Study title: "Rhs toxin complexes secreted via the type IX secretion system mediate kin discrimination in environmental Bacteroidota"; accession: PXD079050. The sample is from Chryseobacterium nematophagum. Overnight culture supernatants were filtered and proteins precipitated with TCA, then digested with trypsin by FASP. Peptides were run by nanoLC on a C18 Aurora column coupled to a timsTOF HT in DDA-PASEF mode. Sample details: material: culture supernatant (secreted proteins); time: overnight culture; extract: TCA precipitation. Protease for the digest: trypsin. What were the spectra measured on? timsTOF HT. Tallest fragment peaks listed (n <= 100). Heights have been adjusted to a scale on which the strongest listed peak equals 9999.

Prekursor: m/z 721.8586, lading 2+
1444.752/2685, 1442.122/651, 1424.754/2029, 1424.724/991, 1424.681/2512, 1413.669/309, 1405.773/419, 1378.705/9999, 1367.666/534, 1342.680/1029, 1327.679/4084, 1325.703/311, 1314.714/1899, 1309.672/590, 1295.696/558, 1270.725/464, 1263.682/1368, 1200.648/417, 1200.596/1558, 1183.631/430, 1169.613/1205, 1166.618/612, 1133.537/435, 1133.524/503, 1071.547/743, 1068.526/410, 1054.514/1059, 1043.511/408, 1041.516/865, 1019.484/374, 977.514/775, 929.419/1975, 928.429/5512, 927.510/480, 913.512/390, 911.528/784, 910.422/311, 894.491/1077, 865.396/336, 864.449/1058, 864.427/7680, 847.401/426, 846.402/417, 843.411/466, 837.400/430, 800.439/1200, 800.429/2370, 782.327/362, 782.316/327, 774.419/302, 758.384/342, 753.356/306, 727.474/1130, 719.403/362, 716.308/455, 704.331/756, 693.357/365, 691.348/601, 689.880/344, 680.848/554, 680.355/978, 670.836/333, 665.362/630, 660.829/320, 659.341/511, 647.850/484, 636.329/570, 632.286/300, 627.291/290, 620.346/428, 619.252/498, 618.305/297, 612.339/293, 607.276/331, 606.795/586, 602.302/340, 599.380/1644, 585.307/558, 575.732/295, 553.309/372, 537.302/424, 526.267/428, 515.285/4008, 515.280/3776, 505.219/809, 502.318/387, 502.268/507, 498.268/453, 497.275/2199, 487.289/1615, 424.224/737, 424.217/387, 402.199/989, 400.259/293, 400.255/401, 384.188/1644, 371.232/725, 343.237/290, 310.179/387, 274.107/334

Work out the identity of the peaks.
y2 310.179, y3 424.217, y4 537.302, y7 928.429, y8 1041.516, y9 1169.613, y9^2 585.307, y11 1327.679, b3 274.107, b4 402.199, b5 515.280, b6 612.339, b9 1019.484, b10 1133.537, y5-64 620.346, y7-64 864.427, y8-64 977.514, y9-64^2 553.309, y11-64 1263.682, y11-18 1309.672, b4-18 384.188, b5-18 497.275, a5 487.289, internal TKI 343.237, internal GTKI 400.255, internal IPM(ox)M(ox) 505.219, internal PM(ox)M(ox)INY 782.327

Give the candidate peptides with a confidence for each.
DGTKIPM(ox)M(ox)INYK
Certainty: very high, 99%

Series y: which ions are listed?
y2, y3, y4, y7, y8, y9 and y11.

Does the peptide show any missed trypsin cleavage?
The sequence shows 1: after K4.